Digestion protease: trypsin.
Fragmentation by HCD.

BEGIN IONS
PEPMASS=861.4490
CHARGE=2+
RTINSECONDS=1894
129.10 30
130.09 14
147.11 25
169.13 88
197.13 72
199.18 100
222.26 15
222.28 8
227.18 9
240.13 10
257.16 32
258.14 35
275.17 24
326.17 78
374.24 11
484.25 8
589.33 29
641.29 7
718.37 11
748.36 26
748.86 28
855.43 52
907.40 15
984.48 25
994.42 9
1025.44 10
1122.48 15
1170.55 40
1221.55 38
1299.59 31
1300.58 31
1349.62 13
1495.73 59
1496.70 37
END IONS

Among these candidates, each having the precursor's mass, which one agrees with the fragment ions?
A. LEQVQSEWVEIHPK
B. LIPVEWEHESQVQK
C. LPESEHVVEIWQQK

Answer: B, LIPVEWEHESQVQK. b and y ion matches: 1 for A, 12 for B and 2 for C.

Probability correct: 0.99
Identified fragments: {"147.11": "y1", "275.17": "y2", "374.24": "y3", "589.33": "y5", "718.37": "y6", "855.43": "y7", "984.48": "y8", "1170.55": "y9", "1299.59": "y10", "1495.73": "y12", "748.36": "y12²⁺", "227.18": "b2", "129.10": "y1-H2O", "130.09": "y1-NH3", "257.16": "y2-H2O", "258.14": "y2-NH3", "641.29": "y10-H2O²⁺", "199.18": "a2", "169.13": "internal-PV-CO", "197.13": "internal-PV", "326.17": "internal-PVE", "748.86": "y12²⁺ iso1", "1300.58": "y10 iso1"}